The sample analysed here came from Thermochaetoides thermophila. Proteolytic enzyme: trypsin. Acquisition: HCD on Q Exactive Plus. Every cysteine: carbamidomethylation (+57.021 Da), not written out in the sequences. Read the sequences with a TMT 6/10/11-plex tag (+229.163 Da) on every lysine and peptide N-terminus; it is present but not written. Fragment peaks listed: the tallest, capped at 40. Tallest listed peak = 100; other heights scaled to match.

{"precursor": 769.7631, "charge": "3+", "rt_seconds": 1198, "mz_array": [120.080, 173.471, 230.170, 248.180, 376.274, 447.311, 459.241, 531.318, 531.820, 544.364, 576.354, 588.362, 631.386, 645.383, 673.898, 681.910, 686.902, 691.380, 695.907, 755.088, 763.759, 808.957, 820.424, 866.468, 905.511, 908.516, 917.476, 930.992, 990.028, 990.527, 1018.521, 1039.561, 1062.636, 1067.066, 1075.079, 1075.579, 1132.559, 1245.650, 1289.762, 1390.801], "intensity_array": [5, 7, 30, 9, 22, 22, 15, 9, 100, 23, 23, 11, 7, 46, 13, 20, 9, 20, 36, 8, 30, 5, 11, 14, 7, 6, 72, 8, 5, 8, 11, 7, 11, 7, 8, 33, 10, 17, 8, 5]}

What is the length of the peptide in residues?
Length: 14 residues.

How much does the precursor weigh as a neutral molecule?
2306.267 Da, calculated as (m/z − 1.00728) × 3.

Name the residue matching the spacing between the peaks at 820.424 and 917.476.
The difference is 97.052, which corresponds to proline (P), residue mass 97.053.

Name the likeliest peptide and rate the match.
VNKFDINTPEDEAK [99%]

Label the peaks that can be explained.
  376.274 y1
  447.311 y2
  576.354 y3
  691.380 y4
  820.424 y5
  917.476 y6
  459.241 y6++
  1018.521 y7
  1132.559 y8
  1245.650 y9
  990.028 y13++
  1062.636 b5
  531.820 b5++
  588.362 b6++
  1289.762 b7
  645.383 b7++
  1390.801 b8
  695.907 b8++
  808.957 b10++
  866.468 b11++
  930.992 b12++
  686.902 b8-H2O++
  763.759 parent-H2O+++
  120.080 imm(F)
  230.170 whole tag
  990.527 y13++ isotope

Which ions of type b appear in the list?
b5, b6, b7, b8, b10, b11 and b12.

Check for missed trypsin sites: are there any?
Missed cleavages: 1; C-terminal to K3.

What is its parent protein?
Translation initiation factor eIF2B subunit delta (CTHT_0028980, G0S811, Chaetomium thermophilum), residues 237 to 250.

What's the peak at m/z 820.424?
The ion at m/z 820.424 is y5, corresponding to the last 5 residues (EDEAK), charge 1+.